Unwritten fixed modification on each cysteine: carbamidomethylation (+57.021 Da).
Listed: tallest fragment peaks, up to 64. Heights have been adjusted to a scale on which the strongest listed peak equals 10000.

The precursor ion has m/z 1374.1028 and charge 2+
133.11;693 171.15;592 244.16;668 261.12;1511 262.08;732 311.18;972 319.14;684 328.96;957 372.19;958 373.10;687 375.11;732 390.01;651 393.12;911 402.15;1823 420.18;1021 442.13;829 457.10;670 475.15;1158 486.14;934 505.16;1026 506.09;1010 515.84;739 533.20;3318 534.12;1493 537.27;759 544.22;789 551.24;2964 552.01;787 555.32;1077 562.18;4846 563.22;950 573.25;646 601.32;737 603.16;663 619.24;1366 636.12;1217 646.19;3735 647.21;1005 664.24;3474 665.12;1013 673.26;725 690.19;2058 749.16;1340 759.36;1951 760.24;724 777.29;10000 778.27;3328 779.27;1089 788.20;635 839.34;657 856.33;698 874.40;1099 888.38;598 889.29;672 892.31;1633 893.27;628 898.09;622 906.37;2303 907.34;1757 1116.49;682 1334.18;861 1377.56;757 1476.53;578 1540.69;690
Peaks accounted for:
261.12,y2 +NK
505.16,y4 +DE
562.18,y5 +G
690.19,y6 +Q
906.37,y8 +ES
1116.49,y10 +PL
1377.56,y12 +NM(+15.99)
1540.69,y13 +Y
319.14,b3 +SAC
420.18,b4 +T
551.24,b5 +M
664.24,b6 +L
892.31,b8 +LD
244.16,y2-NH3
372.19,y3-H2O
544.22,y5-H2O
673.26,y6-NH3
888.38,y8-H2O
889.29,y8-NH3
402.15,b4-H2O
533.20,b5-H2O
646.19,b6-H2O
759.36,b7-H2O
874.40,b8-H2O
777.29,y7 or b7
534.12,b5-H2O isotope
563.22,y5 isotope
647.21,b6-H2O isotope
665.12,b6 isotope
893.27,b8 isotope
Likeliest peptide: SACTMLLDSEVYNM(+15.99)PLESQGDENK
Estimated probability: 0.99
Mods: oxidation on M14 | Matched intensity: 63% | Bonds covered: 13 of 23 | Organism: Mus musculus | Peptide ends: one end was not made by the enzyme

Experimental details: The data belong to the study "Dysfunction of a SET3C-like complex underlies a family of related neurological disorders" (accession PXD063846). The biological source of the sample is Mus musculus. Sample conditions: material: cells; treatment: bait: wild-type EGFP-ANKRD11. Enzyme used for proteolysis: trypsin. The data were collected using HCD fragmentation. Fragments were measured at unit resolution, so match them within 0.5 m/z.